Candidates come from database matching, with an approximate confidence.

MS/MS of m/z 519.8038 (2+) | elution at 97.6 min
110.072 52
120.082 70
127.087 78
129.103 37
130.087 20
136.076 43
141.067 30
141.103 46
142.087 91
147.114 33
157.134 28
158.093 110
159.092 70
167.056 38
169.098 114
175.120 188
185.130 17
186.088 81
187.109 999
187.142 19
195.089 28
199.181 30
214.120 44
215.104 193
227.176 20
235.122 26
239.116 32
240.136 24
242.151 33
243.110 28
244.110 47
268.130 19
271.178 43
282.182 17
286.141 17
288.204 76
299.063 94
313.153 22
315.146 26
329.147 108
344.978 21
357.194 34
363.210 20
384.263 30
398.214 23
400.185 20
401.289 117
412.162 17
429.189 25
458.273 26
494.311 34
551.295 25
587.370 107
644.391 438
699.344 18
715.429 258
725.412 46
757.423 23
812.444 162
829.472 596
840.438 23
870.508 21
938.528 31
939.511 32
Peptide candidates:
  PALAIDVSPR [very low, 25%]
  something unlisted [medium, 75%]
Precursor neutral mass: 1037.593 Da
Ions assigned:
141.103	a2
158.093	y1-NH3
169.098	b2
175.120	y1
282.182	b3
458.273	y4
757.423	y7
870.508	y8

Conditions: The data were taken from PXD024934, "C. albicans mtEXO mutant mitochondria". Sample source (organism): Candida albicans. The sample: material: isolated mitochondria; extract: FASP trypsin digest. Enzymatic digestion was performed using trypsin. Run on LTQ Orbitrap Elite, fragmented with HCD.